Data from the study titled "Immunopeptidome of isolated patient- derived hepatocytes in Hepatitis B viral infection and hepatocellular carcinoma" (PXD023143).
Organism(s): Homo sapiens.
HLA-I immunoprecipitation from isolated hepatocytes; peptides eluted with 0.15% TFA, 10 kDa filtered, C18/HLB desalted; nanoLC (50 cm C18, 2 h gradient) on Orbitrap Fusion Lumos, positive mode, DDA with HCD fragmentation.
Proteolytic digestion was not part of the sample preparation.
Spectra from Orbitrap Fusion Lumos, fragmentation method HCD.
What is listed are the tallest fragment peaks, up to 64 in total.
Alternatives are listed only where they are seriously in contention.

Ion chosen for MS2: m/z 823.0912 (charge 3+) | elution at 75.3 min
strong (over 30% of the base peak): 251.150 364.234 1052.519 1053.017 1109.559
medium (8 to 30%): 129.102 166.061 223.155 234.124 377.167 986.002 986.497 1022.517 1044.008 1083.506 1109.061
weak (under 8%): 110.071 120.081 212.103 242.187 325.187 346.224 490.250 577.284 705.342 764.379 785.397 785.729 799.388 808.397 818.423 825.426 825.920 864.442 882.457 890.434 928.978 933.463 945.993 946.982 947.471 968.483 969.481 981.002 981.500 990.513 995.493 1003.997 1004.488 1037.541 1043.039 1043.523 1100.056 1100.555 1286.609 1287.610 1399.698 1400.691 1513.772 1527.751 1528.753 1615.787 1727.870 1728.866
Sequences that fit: {"LHLPNLTEEQRNGFIQSLKDD": "99%"}
PTMs: none
Formula: C107H171N31O36
Calculated mass: 2466.2503 Da
Precursor mass error: +0.6 ppm
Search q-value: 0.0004
Source protein: Immunoglobulin G-binding protein A (spa, P38507)
Location: 286-306
Residues whose order the peaks leave open: T7-N12, G13-F14, K19-D21
Matched peaks: y3+ at 377.167, y4+ at 490.250, y5+ at 577.284, y6+ at 705.342, y7+ at 818.423, y9+ at 1022.517, y15++ at 890.434, y16++ at 946.982, y17++ at 1003.997, y18++ at 1052.519, y19++ at 1109.061, y20+++ at 785.397, b2+ at 251.150, b3+ at 364.234, b14++ at 825.426, b16++ at 945.993, y8-H2O+ at 947.471, y18-H2O++ at 1043.523, y18-NH3++ at 1044.008, y19-H2O++ at 1100.056, y19-NH3++ at 1100.555, b3-H2O+ at 346.224, b17-NH3++ at 981.002, b18-NH3++ at 1037.541, a2+ at 223.155, int(PN) at 212.103, int(LK) at 242.187, int(LPN) at 325.187, immonium H at 110.071, immonium F at 120.081, y20+++ 13C at 785.729, b14++ 13C at 825.920, b17-NH3++ 13C at 981.500, y18++ 13C at 1053.017, y19++ 13C at 1109.559